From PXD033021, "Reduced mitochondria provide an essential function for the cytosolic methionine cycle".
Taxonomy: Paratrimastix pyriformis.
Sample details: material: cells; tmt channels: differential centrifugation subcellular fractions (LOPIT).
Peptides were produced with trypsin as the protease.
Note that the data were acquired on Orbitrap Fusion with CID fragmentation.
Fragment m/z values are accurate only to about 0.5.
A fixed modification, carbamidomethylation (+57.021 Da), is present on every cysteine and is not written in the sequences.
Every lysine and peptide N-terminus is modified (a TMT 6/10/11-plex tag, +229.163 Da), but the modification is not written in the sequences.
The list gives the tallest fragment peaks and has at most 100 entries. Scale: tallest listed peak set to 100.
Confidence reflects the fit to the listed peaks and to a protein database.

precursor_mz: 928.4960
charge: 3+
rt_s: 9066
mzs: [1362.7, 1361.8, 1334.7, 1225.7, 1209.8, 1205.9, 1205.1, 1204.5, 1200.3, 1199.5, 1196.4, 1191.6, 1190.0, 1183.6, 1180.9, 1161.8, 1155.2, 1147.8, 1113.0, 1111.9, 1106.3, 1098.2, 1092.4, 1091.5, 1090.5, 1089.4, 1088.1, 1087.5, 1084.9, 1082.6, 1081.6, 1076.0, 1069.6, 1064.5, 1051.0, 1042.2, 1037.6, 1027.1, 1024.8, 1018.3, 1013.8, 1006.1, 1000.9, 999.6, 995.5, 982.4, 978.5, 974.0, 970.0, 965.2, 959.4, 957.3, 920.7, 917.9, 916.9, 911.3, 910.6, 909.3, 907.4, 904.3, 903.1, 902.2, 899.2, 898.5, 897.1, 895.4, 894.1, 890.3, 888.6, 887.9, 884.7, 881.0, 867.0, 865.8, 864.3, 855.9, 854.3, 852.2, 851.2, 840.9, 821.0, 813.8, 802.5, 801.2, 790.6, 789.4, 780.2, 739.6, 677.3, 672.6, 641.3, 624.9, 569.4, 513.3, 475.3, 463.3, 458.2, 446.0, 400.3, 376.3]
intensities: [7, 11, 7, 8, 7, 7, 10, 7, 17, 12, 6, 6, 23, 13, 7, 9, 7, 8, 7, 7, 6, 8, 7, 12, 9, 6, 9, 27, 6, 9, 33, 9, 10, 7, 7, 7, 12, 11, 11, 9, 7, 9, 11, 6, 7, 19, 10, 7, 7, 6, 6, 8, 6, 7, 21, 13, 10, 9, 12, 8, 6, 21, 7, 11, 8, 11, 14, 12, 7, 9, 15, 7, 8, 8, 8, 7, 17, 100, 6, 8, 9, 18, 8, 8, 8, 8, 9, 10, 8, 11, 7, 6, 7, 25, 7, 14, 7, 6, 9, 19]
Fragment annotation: {"376.3": "y1", "400.3": "b2", "463.3": "y2", "513.3": "b3", "672.6": "b10-H2O²⁺", "802.5": "b12²⁺", "852.2": "b13²⁺", "854.3": "y5", "982.4": "y6", "1081.6": "y7", "1082.6": "y7 isotope", "1087.5": "y16²⁺ or b17²⁺", "1361.8": "b10", "1362.7": "b10 isotope"}
Best hit: AVLPFM[Oxidation]QDTIQNVVQDEFSK (0.99)
Formula: C119[13C]8H201N27[15N]2O38S
Monoisotopic mass: 2782.4617 Da
Error: +1.6 ppm
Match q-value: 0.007
Species: Paratrimastix pyriformis
Measured neutral mass: 2782.466 Da
Order not shown by the fragments: A1-V2, P4-I10, Q11-N12, D16-F18